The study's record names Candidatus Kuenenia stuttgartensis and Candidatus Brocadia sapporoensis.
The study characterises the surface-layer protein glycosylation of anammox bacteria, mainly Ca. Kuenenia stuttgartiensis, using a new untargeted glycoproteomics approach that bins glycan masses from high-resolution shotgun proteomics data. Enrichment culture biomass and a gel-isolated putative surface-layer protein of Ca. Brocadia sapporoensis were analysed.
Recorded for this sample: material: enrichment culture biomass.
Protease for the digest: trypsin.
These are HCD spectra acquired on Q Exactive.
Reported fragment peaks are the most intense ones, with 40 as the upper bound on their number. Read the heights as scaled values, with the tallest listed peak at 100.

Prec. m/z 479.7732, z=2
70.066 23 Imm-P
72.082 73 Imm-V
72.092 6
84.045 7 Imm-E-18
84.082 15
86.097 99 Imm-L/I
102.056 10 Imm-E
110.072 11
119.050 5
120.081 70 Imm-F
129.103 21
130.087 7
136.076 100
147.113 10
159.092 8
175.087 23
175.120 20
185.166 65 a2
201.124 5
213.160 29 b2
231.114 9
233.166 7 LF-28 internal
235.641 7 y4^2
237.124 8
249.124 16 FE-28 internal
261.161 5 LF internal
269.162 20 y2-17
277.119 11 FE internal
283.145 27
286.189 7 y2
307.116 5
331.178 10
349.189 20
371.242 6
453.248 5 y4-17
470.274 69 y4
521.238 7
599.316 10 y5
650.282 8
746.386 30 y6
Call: VLFEPSPR[+14.0157] [tentative]
Measured neutral mass: 957.532 Da